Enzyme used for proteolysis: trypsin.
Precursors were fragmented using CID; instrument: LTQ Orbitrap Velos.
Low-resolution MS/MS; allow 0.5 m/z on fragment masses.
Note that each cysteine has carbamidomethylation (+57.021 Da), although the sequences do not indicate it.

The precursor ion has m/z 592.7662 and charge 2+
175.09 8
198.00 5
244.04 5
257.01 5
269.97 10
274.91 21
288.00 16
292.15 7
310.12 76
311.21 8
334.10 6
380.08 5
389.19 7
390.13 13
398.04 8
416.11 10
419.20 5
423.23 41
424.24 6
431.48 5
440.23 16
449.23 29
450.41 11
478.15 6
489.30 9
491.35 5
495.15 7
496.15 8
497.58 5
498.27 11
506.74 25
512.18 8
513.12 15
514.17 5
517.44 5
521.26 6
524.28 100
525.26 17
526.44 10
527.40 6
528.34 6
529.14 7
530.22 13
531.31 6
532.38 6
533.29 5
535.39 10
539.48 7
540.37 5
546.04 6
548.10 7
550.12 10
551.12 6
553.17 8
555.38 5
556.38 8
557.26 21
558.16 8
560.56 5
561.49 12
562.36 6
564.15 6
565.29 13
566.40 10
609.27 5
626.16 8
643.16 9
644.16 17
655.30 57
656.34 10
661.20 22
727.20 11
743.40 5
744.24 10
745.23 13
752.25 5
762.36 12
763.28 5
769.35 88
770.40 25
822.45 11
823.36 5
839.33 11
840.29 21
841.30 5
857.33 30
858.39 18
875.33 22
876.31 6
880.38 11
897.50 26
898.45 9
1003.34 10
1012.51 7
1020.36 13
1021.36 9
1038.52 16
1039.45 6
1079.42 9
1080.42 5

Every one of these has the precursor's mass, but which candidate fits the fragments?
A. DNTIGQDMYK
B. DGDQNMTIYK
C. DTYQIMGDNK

Candidate B. b and y ions that find a matching peak: 7 for A, 17 for B and 5 for C.

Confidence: 99%
Fragment annotation: 269.97 [b3-H2O]; 288.00 [b3]; 292.15 [y2-H2O]; 310.12 [y2]; 398.04 [b4-H2O]; 416.11 [b4]; 423.23 [y3]; 424.24 [y3 isotope]; 449.23 [y7^2+]; 506.74 [y8^2+]; 512.18 [b5-H2O]; 513.12 [b5-NH3]; 514.17 [b5-NH3 isotope]; 524.28 [y4]; 525.26 [y4 isotope]; 530.22 [b5]; 531.31 [b5 isotope]; 535.39 [y9^2+]; 643.16 [b6-H2O]; 644.16 [b6-NH3]; 655.30 [y5]; 656.34 [y5 isotope]; 661.20 [b6]; 744.24 [b7-H2O]; 745.23 [b7-NH3]; 752.25 [y6-NH3]; 762.36 [b7]; 763.28 [b7 isotope]; 769.35 [y6]; 770.40 [y6 isotope]; 857.33 [b8-H2O]; 858.39 [b8-H2O isotope]; 875.33 [b8]; 876.31 [b8 isotope]; 880.38 [y7-NH3]; 897.50 [y7]; 898.45 [y7 isotope]; 1012.51 [y8]; 1020.36 [b9-H2O]; 1038.52 [b9]; 1039.45 [b9 isotope]